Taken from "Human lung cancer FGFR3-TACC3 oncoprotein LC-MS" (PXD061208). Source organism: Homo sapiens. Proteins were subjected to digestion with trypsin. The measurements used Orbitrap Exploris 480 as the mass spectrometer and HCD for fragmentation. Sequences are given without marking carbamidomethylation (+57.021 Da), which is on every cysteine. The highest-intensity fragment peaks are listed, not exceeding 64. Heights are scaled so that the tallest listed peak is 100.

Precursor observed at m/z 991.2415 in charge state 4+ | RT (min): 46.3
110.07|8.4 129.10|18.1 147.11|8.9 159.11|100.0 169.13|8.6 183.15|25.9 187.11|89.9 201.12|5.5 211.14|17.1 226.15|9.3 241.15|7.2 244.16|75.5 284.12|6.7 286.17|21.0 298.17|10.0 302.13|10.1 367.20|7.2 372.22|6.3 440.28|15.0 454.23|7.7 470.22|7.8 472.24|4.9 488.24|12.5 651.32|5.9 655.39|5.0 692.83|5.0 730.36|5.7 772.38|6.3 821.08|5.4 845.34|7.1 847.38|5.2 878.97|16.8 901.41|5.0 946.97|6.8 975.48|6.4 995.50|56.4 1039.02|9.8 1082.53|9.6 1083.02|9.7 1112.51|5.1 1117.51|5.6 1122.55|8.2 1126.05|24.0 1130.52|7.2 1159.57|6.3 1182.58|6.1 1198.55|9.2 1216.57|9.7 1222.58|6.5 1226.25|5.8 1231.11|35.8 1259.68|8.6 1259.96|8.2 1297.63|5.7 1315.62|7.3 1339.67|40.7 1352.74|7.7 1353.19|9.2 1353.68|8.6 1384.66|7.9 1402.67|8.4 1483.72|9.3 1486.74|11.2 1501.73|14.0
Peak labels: y1 = 147.11, y2 = 244.16, y4 = 440.28, y6 = 655.39, y12 = 1339.67, y13 = 1486.74, y17++ = 946.97, y18++ = 995.50, y19++ = 1039.02, y20++ = 1082.53, y21++ = 1126.05, y22++ = 1182.58, y23++ = 1231.11, y23+++ = 821.08, y35+++ = 1226.25, b2 = 187.11, b3 = 286.17, b5 = 488.24, b7 = 730.36, b11 = 1130.52, b13 = 1315.62, b14 = 1402.67, b15 = 1501.73, y1-H2O = 129.10, y2-H2O = 226.15, y23-NH3++ = 1222.58, b5-H2O = 470.22, b11-H2O = 1112.51, b13-H2O = 1297.63, b14-H2O = 1384.66, b14-H2O++ = 692.83, b15-H2O = 1483.72, a2 = 159.11, PL-CO internal = 183.15, LS internal = 201.12, PL internal = 211.14, VSD-H2O internal = 284.12, PLS internal = 298.17, VSD internal = 302.13, PPAT internal = 367.20, VKGS internal = 372.22, PLSSS internal = 472.24, PPATHF internal = 651.32, H immonium = 110.07
Best hit: SVVSDLEADDVKGSVPLSSSPPATHFPDETEITNPVPK
Reliability: high, 99%
Calculated monoisotopic mass: 3960.9480 Da
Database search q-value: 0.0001
Species: Homo sapiens
Order not shown by the fragments: S1-V2, S4-D5, L6-E7, A8-V11, K12-G13, P22-H25, P27-I32, T33-N34, P35-V36